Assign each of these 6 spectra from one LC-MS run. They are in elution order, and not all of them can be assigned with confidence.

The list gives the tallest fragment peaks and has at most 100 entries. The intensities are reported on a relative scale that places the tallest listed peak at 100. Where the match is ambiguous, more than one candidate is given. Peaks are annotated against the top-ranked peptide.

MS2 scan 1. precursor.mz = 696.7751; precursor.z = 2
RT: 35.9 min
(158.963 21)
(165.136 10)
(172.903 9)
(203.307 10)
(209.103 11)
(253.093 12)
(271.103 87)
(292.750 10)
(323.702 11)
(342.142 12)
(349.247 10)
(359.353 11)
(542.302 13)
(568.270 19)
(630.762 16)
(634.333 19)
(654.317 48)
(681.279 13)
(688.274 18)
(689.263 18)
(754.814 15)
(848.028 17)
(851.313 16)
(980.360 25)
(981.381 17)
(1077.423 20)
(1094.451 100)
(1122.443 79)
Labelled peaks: 253.093 [y2-H2O] | 271.103 [y2] | 342.142 [y3] | 851.313 [b10] | 980.360 [b11] | 1077.423 [y11] | 1094.451 [a13] | 1122.443 [b13]
Leading candidate: GGSNNAAGAEEAAHD and a sodium ion in place of a proton (+21.982 Da), position not fixed by the fragments, probability 0.40

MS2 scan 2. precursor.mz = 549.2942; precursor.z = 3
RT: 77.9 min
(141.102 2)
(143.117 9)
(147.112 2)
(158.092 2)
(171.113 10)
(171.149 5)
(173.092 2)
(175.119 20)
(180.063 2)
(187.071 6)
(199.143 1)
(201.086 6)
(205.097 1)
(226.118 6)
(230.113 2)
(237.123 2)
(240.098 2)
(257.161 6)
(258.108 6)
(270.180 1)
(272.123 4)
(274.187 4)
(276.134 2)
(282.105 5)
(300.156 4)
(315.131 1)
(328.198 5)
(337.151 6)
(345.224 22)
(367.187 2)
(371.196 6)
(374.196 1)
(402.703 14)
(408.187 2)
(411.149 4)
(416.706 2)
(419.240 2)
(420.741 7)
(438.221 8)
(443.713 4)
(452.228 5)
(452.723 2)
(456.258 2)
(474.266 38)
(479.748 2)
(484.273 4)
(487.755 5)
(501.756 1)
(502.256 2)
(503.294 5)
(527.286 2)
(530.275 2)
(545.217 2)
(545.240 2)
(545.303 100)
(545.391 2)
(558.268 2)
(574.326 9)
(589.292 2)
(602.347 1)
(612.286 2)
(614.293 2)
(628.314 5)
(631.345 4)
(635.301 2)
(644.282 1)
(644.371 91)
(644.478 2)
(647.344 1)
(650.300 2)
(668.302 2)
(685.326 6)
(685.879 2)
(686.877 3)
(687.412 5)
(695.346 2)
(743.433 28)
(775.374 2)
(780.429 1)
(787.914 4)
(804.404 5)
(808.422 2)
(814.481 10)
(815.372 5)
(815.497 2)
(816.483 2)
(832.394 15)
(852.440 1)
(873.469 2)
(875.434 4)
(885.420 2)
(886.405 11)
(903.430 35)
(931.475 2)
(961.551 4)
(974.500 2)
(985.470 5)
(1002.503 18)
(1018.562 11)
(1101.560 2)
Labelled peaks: 143.117 [AV-CO internal] | 158.092 [y1-NH3] | 171.113 [AV internal] | 171.149 [VV-CO internal] | 173.092 [AE-CO internal] | 175.119 [y1] | 187.071 [GE internal] | 199.143 [VV internal] | 201.086 [AE internal] | 205.097 [GF internal] | 230.113 [a3] | 240.098 [b3-H2O] | 257.161 [y2-NH3] | 258.108 [b3] | 270.180 [AVV internal] | 272.123 [AEA internal] | 274.187 [y2] | 276.134 [GFA internal] | 300.156 [VAE internal] | 315.131 [GEQ internal] | 328.198 [y3-NH3] | 345.224 [y3] | 408.187 [b8-NH3^2+] | 416.706 [b8^2+] | 443.713 [b9-NH3^2+] | 452.228 [b9^2+] | 456.258 [y4-H2O] | 474.266 [y4] | 501.756 [b10^2+] | 502.256 [b10^2+ M+1] | 527.286 [y5-H2O] | 545.303 [y5] | 602.347 [y11^2+] | 628.314 [b6] | 644.371 [y6] | 668.302 [b7-NH3] | 685.326 [b7] | 685.879 [y13-H2O^2+] | 743.433 [y7] | 787.914 [y15^2+] | 804.404 [a8] | 814.481 [y8] | 815.372 [b8-NH3] | 832.394 [b8] | 875.434 [a9] | 885.420 [b9-H2O] | 886.405 [b9-NH3] | 903.430 [b9] | 961.551 [y9] | 974.500 [a10] | 985.470 [b10-NH3] | 1002.503 [b10] | 1018.562 [y10] | 1101.560 [b11]
Leading candidate: AGEQGK(cam)GFAVVAEAVR, probability 0.70

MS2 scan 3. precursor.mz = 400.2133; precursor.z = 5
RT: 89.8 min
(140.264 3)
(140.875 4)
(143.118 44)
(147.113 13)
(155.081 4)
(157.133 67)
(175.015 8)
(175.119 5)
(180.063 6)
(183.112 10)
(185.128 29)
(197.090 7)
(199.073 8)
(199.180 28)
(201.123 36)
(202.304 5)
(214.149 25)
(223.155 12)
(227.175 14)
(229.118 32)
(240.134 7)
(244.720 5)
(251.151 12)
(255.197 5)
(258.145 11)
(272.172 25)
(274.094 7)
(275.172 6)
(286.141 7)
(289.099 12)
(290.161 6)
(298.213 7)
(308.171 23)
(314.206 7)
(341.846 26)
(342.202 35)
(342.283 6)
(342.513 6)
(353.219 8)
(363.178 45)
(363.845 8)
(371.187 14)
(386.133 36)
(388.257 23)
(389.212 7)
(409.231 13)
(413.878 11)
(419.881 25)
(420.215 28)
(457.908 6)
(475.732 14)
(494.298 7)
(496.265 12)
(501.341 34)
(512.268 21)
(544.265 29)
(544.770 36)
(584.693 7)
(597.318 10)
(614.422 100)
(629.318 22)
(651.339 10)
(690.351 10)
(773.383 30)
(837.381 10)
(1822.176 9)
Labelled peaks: 175.119 [y1] | 201.123 [a2] | 229.118 [b2] | 272.172 [y2] | 286.141 [IN(deam)G internal] | 308.171 [GIH internal] | 314.206 [a3] | 342.202 [b3] | 363.178 [y9^3+] | 409.231 [y3] | 419.881 [y11^3+] | 420.215 [y11^3+ M+1] | 475.732 [y8^2+] | 496.265 [y4] | 512.268 [y9-CH4SO^2+] | 544.265 [y9^2+] | 544.770 [y9^2+ M+1] | 597.318 [y11-CH4SO^2+] | 629.318 [y11^2+] | 690.351 [y6] | 773.383 [y7-CH4SO] | 837.381 [y7]
Leading candidate: LDLIN(deam)GIGIHLM(ox)GHSHPR, probability 0.90
Modified residues: deamidation on N5 and oxidation on M12
Elemental formula: C87H141N27O25S
Mass error: -0.6 ppm
Order not shown by the fragments: L1-D2, I4-I7, G8-I9, G13-H14

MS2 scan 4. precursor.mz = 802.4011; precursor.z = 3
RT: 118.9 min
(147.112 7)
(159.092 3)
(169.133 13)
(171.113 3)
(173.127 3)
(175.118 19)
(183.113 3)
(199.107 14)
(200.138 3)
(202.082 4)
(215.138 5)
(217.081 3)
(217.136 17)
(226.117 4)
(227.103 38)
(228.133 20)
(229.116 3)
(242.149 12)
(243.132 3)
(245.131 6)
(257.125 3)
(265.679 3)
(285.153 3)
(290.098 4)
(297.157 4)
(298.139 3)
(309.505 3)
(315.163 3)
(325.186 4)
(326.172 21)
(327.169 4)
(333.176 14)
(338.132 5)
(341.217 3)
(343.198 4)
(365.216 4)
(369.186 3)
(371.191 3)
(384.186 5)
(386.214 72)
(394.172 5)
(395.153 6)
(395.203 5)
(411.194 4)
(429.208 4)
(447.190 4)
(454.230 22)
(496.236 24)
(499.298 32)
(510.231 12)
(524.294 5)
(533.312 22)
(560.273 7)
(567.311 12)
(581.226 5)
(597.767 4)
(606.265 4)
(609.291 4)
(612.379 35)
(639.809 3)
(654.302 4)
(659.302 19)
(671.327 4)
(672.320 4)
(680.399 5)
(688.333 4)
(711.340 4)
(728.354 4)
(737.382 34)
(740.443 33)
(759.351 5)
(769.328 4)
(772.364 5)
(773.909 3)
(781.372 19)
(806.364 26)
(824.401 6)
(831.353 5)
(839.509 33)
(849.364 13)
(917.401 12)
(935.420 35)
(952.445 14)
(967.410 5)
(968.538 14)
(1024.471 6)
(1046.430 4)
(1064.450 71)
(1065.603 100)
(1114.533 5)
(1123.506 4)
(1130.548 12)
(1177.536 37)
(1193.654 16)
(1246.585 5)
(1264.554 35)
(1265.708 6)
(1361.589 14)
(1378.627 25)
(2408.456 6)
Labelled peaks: 175.118 [y1] | 217.136 [a2] | 226.117 [GAP internal] | 245.131 [b2] | 257.125 [QAG internal] | 290.098 [SSD internal] | 297.157 [AGAP internal] | 298.139 [APE internal] | 325.186 [IPN internal] | 326.172 [PEV internal] | 341.217 [VQI internal] | 369.186 [y3-NH3] | 386.214 [y3] | 447.190 [MTDV internal] | 454.230 [PEVQ internal] | 499.298 [y4] | 524.294 [y9-H2O^2+] | 560.273 [b5] | 567.311 [PEVQI internal] | 612.379 [y5] | 680.399 [PEVQII internal] | 740.443 [y6] | 831.353 [b8-H2O] | 839.509 [y7] | 849.364 [b8] | 1065.603 [y9] | 1193.654 [y11]
Leading candidate: IMTDVSSDYQAGAPEVQIIPNR as its M+1 isotope, probability 0.99
Modified residues: none
Elemental formula: C103H166N28O36S
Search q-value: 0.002
Order not shown by the fragments: I1-M2, T3-V5, S6-D8, Y9-A11, G12-A13, P14-E15, P20-N21

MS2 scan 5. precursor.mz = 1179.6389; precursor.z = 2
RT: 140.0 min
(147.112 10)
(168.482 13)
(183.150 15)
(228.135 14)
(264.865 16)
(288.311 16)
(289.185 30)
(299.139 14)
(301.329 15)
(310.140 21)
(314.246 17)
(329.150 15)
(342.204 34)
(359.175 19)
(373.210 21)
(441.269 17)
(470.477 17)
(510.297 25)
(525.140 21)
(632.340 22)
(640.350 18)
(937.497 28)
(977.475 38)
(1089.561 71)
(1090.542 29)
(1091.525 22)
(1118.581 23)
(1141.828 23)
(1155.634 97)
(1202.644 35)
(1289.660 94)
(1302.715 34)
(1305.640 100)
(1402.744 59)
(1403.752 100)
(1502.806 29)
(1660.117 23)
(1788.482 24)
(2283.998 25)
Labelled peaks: 147.112 [y1] | 228.135 [VQ internal] | 289.185 [y3] | 342.204 [b3] | 441.269 [b4] | 632.340 [y6] | 937.497 [b9-H2O] | 1089.561 [y10] | 1155.634 [b11] | 1202.644 [y11] | 1289.660 [y12] | 1402.744 [y13] | 1403.752 [y13 M+1]
Leading candidate: LDLVQAESVLSLIESQSQQAAK as its M+1 isotope, probability 0.90
Modified residues: none
Elemental formula: C101H173N27O37
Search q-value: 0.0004
Order not shown by the fragments: L1-L3, Q5-V9, I13-Q16, S17-Q19

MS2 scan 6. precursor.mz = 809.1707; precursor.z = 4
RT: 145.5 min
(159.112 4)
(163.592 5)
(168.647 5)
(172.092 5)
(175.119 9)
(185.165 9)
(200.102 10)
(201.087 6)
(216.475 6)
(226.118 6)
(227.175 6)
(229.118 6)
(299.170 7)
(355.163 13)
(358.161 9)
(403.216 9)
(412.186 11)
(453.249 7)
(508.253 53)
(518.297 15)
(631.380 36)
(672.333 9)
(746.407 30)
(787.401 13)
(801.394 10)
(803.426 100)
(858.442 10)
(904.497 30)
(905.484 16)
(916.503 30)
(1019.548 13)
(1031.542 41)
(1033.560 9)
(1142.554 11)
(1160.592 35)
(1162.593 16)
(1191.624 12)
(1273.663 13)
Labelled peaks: 175.119 [y1] | 200.102 [AQ internal] | 226.118 [PQ internal] | 227.175 [LL internal] | 229.118 [DL internal] | 355.163 [PQE internal] | 358.161 [LED internal] | 403.216 [b8^2+] | 412.186 [PQEG internal] | 508.253 [b5] | 518.297 [y4] | 631.380 [y5] | 746.407 [y6] | 787.401 [b8-H2O] | 801.394 [b16^2+] | 803.426 [y7] | 904.497 [b9] | 916.503 [y8] | 1031.542 [y9] | 1142.554 [y10-H2O] | 1160.592 [y10] | 1273.663 [y11]
Leading candidate: N(deam)GVHVPTVVAQSPQEGLMLLEDLGDLTLER as its M+2 isotope, probability 0.90
Modified residues: deamidation on N1
Elemental formula: C140H231N37O48S
Order not shown by the fragments: N1-V5, P6-V8, A10-G16, L17-L19, T27-E29

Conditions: Whole cell extracts or sucrose-gradient fractions digested with LysC/trypsin (iST PreOmics kit); nano-LC C18 with DMSO/formic acid gradients; data-dependent positive mode on Q Exactive (HCD) or LTQ Orbitrap Velos (CID); MaxQuant label-free quantification. Sample details: organism: Bdellovibrio bacteriovorus; material: cells; extract: whole cell extract; method: Q Exactive, HCD, 120 min gradient. The proteins had been digested by trypsin. Frag. method: HCD.